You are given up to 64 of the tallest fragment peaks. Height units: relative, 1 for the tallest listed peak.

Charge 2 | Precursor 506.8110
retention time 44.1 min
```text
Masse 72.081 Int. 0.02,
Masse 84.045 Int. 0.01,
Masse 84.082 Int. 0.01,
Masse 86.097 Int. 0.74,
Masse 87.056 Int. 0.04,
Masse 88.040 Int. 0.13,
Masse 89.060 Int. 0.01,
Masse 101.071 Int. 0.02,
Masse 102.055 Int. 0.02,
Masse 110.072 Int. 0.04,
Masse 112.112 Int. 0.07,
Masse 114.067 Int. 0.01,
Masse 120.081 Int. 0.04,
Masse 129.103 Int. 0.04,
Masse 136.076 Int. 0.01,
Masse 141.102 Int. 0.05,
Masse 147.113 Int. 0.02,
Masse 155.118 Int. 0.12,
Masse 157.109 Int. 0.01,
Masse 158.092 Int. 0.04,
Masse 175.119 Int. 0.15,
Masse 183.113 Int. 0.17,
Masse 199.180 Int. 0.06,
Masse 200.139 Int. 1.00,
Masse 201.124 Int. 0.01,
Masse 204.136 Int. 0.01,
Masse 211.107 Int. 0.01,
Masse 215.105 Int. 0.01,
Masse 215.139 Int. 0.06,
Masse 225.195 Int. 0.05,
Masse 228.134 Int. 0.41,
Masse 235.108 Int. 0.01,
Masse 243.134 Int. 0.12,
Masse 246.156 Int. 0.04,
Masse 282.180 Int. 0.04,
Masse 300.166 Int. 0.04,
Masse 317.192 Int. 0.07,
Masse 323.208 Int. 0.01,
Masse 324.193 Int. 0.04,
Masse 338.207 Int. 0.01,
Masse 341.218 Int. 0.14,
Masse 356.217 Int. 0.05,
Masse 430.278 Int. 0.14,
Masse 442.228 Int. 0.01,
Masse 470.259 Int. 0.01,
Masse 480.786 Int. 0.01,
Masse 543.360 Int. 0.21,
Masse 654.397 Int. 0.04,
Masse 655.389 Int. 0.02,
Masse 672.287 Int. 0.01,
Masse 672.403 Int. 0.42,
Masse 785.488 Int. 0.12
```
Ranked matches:
#1 NLIELIAAR (confidence 0.99)
Error: -0.2 ppm
Intensity explained: 80%
Bond coverage: 7 of 8
Precursor neutral mass: 1011.607 Da
Stretches of unproven order: N1-L2
Peak labels:
- a2, 200.139
- imm(L/I), 86.097
- y6, 672.403
- b2, 228.134
- y5, 543.360
- y1, 175.119
- y4, 430.278
- b3, 341.218
- internal IE, 243.134
- y7, 785.488
- y3, 317.192
- internal IE-CO, 215.139
- internal LIE, 356.217
- y6-H2O, 654.397
- y3-NH3, 300.166
- y2, 246.156
- b3-NH3, 324.193
- y1-NH3, 158.092
- a1, 87.056
- imm(E), 102.055
- b2-NH3, 211.107
- b3-H2O, 323.208
- b4, 470.259
- y1-H2O, 157.109
- internal LIE-H2O, 338.207
- imm(E-H2O), 84.045

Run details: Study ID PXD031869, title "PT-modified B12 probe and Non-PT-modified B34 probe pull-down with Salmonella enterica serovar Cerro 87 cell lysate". The sample material stems from Salmonella enterica subsp. enterica serovar Cerro. Experimental condition: strain: Cerro 87; material: cell lysate pull-down; medium: LB; treatment: PT-modified DNA probe B12 pull-down. The sample was digested using trypsin. Acquisition instrument: Q Exactive.